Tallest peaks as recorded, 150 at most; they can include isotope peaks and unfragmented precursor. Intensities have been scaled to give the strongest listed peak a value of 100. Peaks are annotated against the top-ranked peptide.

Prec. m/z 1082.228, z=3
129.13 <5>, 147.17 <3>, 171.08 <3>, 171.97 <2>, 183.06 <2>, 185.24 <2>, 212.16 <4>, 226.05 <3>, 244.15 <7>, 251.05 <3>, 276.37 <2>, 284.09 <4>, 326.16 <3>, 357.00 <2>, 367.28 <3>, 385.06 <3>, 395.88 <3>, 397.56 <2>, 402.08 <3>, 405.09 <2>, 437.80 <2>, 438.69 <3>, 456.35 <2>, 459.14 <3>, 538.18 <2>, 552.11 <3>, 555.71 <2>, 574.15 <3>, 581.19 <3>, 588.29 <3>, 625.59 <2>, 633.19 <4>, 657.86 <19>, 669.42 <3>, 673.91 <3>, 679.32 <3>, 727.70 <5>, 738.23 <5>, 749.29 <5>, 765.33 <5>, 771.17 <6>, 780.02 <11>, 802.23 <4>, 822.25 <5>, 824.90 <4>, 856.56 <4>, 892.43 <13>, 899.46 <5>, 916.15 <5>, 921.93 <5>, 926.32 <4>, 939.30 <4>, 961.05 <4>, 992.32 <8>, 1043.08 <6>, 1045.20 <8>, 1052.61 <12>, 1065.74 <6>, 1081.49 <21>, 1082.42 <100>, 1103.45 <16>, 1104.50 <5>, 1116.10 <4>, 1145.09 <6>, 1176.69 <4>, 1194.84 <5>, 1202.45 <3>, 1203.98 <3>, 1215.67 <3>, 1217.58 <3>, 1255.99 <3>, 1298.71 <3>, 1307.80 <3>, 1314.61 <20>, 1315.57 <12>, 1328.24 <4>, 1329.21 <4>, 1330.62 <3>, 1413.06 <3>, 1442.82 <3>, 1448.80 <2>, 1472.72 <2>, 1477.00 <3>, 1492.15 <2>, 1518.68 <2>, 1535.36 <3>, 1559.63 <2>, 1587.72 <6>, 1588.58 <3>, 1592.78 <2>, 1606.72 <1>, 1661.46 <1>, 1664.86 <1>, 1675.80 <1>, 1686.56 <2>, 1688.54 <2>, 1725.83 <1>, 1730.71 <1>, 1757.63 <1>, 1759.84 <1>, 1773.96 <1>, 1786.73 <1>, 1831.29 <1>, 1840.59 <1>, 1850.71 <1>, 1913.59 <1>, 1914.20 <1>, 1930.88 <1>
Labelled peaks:
147.17	y1
459.14	y4
588.29	y5
1045.20	y9
1217.58	y11
1314.61	y12
657.86	y12²⁺
1472.72	y14
1587.72	y15
1686.56	y16
1757.63	y17
226.05	b2
892.43	b8
1103.45	b10
552.11	b10²⁺
780.02	b15²⁺
1930.88	b19
1215.67	b24²⁺
1329.21	b26²⁺
899.46	y8-NH3
1104.50	b10 iso1
1315.57	y12 iso1
1588.58	y15 iso1
Suggested sequence: KPTPIQLNPNPEGTAVN[+0.9840]GTPTAETNLEALQK [strong, 90%]
Chemical formula: C140H230N38O50
Bond coverage: 14 of 30
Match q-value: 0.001
Precursor neutral mass: 3243.662 Da
Order not fixed by the main ion series: K1-P2, T3-N8, P9-N10, P11-T14, G18-T19, T21-A22, E23-T24, N25-L26, A28-Q30

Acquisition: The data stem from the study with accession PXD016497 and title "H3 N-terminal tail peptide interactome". Biological source: Xenopus laevis. Sample details: material: egg extract; extract: biotinylated H3.3 N-terminal tail peptide pull-down, streptavidin beads. Proteolytic enzyme: trypsin. MS/MS on Orbitrap Fusion, fragmentation by HCD. Fragment tolerance: 0.5 m/z.